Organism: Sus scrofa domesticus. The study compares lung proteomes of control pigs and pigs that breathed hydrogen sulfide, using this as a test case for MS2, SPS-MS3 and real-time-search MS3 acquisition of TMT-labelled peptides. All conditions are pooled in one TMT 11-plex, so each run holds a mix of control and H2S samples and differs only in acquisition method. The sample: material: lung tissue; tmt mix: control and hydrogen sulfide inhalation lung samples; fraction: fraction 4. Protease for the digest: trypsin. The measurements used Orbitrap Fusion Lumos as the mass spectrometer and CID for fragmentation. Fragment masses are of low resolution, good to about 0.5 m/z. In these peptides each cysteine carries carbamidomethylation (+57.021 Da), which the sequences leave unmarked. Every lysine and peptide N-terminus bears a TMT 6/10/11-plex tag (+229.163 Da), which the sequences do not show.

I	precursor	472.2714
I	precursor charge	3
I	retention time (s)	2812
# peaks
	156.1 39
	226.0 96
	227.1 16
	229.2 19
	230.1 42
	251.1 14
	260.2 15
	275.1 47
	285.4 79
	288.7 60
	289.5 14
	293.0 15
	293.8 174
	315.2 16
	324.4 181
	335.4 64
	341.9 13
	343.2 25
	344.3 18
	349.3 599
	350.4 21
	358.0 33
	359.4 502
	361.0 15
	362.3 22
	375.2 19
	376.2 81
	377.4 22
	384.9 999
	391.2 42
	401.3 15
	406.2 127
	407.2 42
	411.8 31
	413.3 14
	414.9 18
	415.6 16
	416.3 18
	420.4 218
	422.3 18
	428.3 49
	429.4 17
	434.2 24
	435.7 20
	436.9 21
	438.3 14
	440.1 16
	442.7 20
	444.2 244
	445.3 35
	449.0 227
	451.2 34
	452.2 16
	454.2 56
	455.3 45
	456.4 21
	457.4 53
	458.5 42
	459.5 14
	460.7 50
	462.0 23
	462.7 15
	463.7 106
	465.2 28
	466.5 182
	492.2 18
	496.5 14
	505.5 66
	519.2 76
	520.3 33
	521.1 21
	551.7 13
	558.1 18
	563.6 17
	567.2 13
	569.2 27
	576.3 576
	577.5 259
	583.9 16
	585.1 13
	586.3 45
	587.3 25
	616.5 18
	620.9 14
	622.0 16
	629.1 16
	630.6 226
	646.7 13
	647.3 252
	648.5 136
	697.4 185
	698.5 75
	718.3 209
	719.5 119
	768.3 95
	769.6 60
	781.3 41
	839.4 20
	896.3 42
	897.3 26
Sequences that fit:
#1 ELPQAAGLLHH | 0.99
Modified residues: only the fixed ones
Precursor error: -0.5 ppm
Intensity explained: 69%
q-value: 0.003
Neutral mass: 1413.792 Da
Specificity: one end was not made by the enzyme
Fragment assignments: y(1) at 156.1, y(2)-H2O at 275.1, y(5)++ at 288.7, y(6)++ at 324.4, b(4)++ at 349.3, y(7)++ at 359.4, b(5)-H2O++ or b(5)-NH3++ at 376.2, b(5)++ at 384.9, y(3) at 406.2, y(3) iso1 at 407.2, b(6)++ at 420.4, a(2) at 444.2, b(7)++ at 449.0, b(2)-H2O at 454.2, precursor-H2O+++ at 466.5, y(4) at 519.2, y(4) iso1 at 520.3, b(3) at 569.2, y(5) at 576.3, b(10)++ at 630.6, y(6) at 647.3, b(4) at 697.4, b(4) iso1 at 698.5, y(7) at 718.3, y(7) iso1 at 719.5, b(5) at 768.3, b(6) at 839.4